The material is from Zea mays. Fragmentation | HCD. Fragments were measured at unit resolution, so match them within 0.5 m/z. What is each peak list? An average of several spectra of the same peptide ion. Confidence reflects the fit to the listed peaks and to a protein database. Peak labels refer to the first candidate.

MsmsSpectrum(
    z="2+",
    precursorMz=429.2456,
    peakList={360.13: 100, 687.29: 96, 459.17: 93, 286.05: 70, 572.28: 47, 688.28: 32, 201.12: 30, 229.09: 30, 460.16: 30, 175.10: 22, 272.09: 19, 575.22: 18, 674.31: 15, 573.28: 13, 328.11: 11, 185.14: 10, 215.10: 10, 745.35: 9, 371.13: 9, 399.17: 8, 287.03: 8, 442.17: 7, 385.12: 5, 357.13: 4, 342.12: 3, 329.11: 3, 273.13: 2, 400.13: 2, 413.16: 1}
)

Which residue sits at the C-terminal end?
R, that is, arginine.

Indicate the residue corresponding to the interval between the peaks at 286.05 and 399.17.
The match is leucine or isoleucine (L/I): gap 113.12, residue mass 113.08.

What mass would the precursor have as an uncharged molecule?
That works out to 856.477 Da: (m/z − 1.00728) × 2.

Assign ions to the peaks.
y1 +R: 175.10
y4 +AGG: 360.13
y5 +V: 459.17
y6 +L: 572.28
y7 +D: 687.29
b3 +GID: 286.05
b4 +L: 399.17
y2-NH3: 215.10
y3-NH3: 272.09
y4-H2O: 342.12
y5-NH3: 442.17
a4: 371.13
b4 isotope: 400.13
y5 isotope: 460.16
y6 isotope: 573.28
y7 isotope: 688.28

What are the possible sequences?
GIDLVAGGR
Conf.: secure, 99%

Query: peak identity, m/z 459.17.
Assignment for m/z 459.17: y5, i.e. the last 5 residues (VAGGR), charge 1+.